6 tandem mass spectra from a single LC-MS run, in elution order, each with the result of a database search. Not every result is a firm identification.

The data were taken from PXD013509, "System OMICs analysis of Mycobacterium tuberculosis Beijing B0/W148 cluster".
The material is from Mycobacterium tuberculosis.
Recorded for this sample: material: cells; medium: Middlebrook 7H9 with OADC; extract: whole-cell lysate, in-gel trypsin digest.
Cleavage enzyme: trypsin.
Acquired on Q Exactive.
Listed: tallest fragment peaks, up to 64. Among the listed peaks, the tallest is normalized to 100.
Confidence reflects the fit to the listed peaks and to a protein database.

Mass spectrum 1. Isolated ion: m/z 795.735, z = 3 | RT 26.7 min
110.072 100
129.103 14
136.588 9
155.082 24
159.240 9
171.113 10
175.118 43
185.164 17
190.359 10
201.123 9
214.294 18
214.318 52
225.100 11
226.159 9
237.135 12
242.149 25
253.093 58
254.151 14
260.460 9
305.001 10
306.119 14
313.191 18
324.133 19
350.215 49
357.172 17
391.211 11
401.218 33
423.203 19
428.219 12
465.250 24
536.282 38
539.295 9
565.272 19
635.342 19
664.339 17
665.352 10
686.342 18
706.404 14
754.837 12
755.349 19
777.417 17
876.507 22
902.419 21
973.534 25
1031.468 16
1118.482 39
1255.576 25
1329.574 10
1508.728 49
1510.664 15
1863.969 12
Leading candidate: IVHDAVAAVPGVHSESEGVEPER selected as M+1
Confidence in the match: 99%
Other possibilities: none
Elemental formula: C102H162N30O36
Bonds covered: 14 of 22
Observed mass: 2384.183 Da (M+1 peak)
Residues the ladder does not order: I1-H3, G11-V12, S16-E17, G18-E20, P21-E22
Interpreted peaks: 110.072 imm. H, 253.093 int HD, 350.215 b3, 175.118 y1, 1118.482 y10, 536.282 b5, 401.218 y3, 973.534 b10, 242.149 int AVA, 1255.576 y11, 465.250 b4, 155.082 int PG, 876.507 b9, 902.419 y8, 635.342 b6, 686.342 y6, 777.417 b8, 185.164 a2, 1031.468 y9, 254.151 int VPG, 237.135 int VH, 225.100 int HS, 391.211 int PGVH, 171.113 int AV

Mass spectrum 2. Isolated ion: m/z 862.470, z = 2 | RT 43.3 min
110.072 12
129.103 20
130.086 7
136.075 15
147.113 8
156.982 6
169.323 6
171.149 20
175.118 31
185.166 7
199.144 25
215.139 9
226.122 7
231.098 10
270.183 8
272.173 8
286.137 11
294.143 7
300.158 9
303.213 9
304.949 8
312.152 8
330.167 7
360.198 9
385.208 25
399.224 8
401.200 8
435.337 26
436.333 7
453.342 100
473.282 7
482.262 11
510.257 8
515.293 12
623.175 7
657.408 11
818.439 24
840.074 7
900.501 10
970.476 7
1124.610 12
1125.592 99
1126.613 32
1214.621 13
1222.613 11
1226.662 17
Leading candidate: VVADLTPQNQ[Deamidated]ALLNAR
Confidence in the match: 60%
Other possibilities: VVADLTPQN[Deamidated]QALLNAR (confidence 25%); VVADLTPQ[Deamidated]NQALLNAR (confidence 10%)
The site of the modification is ambiguous.
Observed mass: 1722.925 Da
Interpreted peaks, assuming the first: 1125.592 y10, 175.118 y1, 385.208 b4, 199.144 b2, 171.149 a2, 1226.662 y11, 657.408 y6, 286.137 int VAD, 900.501 y8, 360.198 y3, 270.183 b3, 399.224 int VADL, 401.200 int ADLT, 473.282 y4, 330.167 int DLT

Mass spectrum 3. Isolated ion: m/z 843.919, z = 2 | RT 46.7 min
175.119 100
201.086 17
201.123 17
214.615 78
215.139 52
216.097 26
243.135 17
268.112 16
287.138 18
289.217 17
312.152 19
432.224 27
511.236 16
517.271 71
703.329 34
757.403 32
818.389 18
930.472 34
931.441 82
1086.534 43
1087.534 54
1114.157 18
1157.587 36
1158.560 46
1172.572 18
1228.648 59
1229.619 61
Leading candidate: ELSQAAGVLN[Deamidated]ADGVADR
Confidence in the match: 95%
Other possibilities: none
Elemental formula: C69H115N21O28
Bonds covered: 8 of 16
Observed mass: 1685.823 Da
Residues the ladder does not order: E1-L2, S3-Q4, G7-V8, L9-N10, A11-D12, G13-D16
Interpreted peaks: 175.119 y1, 931.441 y9, 517.271 y5, 1229.619 y13, 1087.534 y11, 215.139 a2, 1158.560 y12, 703.329 y7, 216.097 int SQ, 312.152 b3-H2O, 243.135 b2, 201.123 int LS

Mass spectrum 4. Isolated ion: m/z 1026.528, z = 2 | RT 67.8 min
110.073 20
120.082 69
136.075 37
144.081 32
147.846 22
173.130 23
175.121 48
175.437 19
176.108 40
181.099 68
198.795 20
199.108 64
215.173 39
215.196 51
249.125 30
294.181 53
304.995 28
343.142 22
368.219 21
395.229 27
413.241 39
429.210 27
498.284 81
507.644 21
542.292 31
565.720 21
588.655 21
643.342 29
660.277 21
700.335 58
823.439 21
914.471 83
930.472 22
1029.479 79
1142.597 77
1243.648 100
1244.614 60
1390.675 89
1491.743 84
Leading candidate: FTPTLTFTLDTISDSVHR selected as M+1
Confidence in the match: 99%
Other possibilities: none
Elemental formula: C92H143N23O30
Bonds covered: 10 of 17
Observed mass: 2051.041 Da (M+1 peak)
Residues the ladder does not order: F1-T2, P3-L5, T11-I12, S13-D14, S15-H17
Interpreted peaks: 1243.648 y11, 1390.675 y12, 1491.743 y13, 914.471 y8, 498.284 y4, 1029.479 y9, 1142.597 y10, 120.082 imm. F, 181.099 int TP-H2O, 199.108 int TP, 700.335 y6, 175.121 y1, 413.241 int TPTL, 542.292 b5-H2O, 249.125 b2, 643.342 b6-H2O, 429.210 b4-H2O, 110.073 imm. H

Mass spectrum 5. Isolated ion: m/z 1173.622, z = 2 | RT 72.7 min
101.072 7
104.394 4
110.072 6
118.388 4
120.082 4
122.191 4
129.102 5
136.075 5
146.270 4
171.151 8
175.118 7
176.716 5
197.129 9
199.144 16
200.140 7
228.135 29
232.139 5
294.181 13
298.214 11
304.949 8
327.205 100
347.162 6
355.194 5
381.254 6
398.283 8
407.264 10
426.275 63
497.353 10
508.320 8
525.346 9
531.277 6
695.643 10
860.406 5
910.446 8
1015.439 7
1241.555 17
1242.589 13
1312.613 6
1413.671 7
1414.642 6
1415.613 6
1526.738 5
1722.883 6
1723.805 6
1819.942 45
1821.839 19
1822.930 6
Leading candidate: VVQVVPPVITAPEGWAFEYSR selected as M+2
Confidence in the match: 99%
Other possibilities: none
Elemental formula: C111H166N26O30
Bonds covered: 10 of 20
Observed mass: 2345.229 Da (M+2 peak)
Residues the ladder does not order: P7-V8, P12-S20
Interpreted peaks: 327.205 b3, 426.275 b4, 1819.942 y16, 228.135 int VQ, 1241.555 y10, 199.144 b2, 294.181 int VPP, 525.346 b5, 197.129 int VP, 910.446 y16++, 508.320 b5-NH3, 171.151 a2, 101.072 imm. Q, 200.140 int VQ-CO, 1413.671 y12, 175.118 y1, 1722.883 y15, 1312.613 y11, 1526.738 y13, 136.075 imm. Y, 120.082 imm. F

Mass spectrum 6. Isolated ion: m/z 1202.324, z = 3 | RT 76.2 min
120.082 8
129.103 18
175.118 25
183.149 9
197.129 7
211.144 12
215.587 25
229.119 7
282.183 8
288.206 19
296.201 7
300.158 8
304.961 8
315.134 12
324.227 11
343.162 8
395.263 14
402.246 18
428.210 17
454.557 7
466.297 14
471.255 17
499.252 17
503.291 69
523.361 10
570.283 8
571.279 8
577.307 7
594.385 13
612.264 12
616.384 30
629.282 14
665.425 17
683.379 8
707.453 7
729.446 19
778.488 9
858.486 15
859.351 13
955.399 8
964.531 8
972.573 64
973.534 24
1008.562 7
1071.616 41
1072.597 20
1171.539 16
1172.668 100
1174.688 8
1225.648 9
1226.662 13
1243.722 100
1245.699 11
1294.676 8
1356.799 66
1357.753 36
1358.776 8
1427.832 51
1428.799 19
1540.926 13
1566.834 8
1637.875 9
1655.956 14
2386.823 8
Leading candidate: AENSNIDDIKAPLLAALGAADLALATVNELITNLR selected as M+1
Confidence in the match: 85%
Other possibilities: none
Elemental formula: C157H267N43O53
Bonds covered: 17 of 34
Observed mass: 3603.950 Da (M+1 peak)
Residues the ladder does not order: A1-N3, S4-I6, I9-A11, P12-A20, N28-L30
Interpreted peaks: 1243.722 y11, 1172.668 y10, 503.291 y4, 1356.799 y12, 972.573 y8, 1427.832 y13, 1071.616 y9, 616.384 y5, 175.118 y1, 288.206 y2, 402.246 y3, 1171.539 b11, 1655.956 y15, 629.282 b6, 1540.926 y14, 859.351 b8, 1226.662 y11-NH3, 612.264 b6-NH3, 315.134 b3, 343.162 int NID, 300.158 int ADL, 955.399 b9-NH3, 282.183 int APL, 229.119 int ID